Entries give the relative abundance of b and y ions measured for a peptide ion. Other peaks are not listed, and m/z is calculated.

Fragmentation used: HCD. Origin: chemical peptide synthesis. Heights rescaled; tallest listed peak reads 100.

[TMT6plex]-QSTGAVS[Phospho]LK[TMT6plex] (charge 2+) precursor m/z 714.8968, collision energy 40
358.229 94 b1
376.276 100 y1
445.261 40 b2
489.360 40 y2
546.308 18 b3
603.330 28 b4
674.367 57 b5
773.435 24 b6

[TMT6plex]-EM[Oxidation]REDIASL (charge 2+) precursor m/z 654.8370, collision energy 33
132.102 11 y1
219.134 39 y2
290.171 4 y3
359.213 22 b1
396.200 7 b4++
403.255 1 y4
453.713 100 b5++
506.248 2 b2
510.255 20 b6++
545.774 32 b7++
589.290 34 b8++
647.325 25 y6
803.426 4 y7
906.419 3 b5
950.461 3 y8
1019.503 2 b6
1090.540 12 b7

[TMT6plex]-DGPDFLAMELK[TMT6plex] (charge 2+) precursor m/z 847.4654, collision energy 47
345.197 58 b1
376.276 31 y1
402.219 19 b2
489.360 19 y2
499.271 4 b3
614.298 100 b4
618.402 7 y3
749.443 6 y4
761.367 28 b5
820.480 6 y5
874.451 17 b6
933.564 2 y6
945.488 11 b7
1076.528 2 b8
1080.632 1 y7
1205.571 1 b9

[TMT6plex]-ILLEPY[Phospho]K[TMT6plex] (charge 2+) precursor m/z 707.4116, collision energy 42
343.254 100 b1
376.276 52 y1
456.338 86 b2
569.422 38 b3
619.305 7 y2
698.465 42 b4
716.358 82 y3
795.518 2 b5
845.401 2 y4
958.485 7 y5
1071.569 7 y6

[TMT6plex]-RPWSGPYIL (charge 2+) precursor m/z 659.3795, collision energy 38
132.102 4 y1
245.186 8 y2
378.721 3 b4++
386.271 11 b1
407.232 14 b5++
455.758 46 b6++
505.302 1 y4
537.290 100 b7++
593.832 27 b8++
669.403 1 b3
756.435 2 b4
813.457 11 b5
910.510 1 b6
932.488 2 y8
1073.573 27 b7
1186.657 2 b8

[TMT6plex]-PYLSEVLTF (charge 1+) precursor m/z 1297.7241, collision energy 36
490.286 53 b2
603.370 36 b3
690.402 48 b4
819.445 100 b5
918.513 40 b6
1031.597 9 b7

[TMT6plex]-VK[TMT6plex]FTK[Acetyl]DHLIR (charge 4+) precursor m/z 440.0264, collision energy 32
175.119 26 y1
269.677 52 y4++
288.203 38 y2
327.190 7 y5++
343.752 8 b2++
401.287 80 y3
412.243 6 y6++
417.286 14 b3++
452.940 45 b7+++
462.767 3 y7++
467.810 24 b4++
476.956 9 y9+++
490.634 8 b8+++
536.301 5 y8++
538.346 38 y4
552.863 18 b5++
610.376 100 b6++
653.373 20 y5
678.906 13 b7++
714.930 7 y9++
823.478 7 y6
924.526 4 y7

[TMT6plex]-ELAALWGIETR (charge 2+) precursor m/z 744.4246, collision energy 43
175.119 50 y1
276.167 75 y2
359.213 87 b1
405.209 6 y3
472.297 40 b2
543.334 66 b3
575.315 12 y5
614.371 100 b4
727.455 64 b5
761.394 15 y6
874.478 10 y7
913.534 7 b6
945.515 14 y8
970.556 27 b7
1016.552 19 y9
1129.636 21 y10
1313.730 7 b10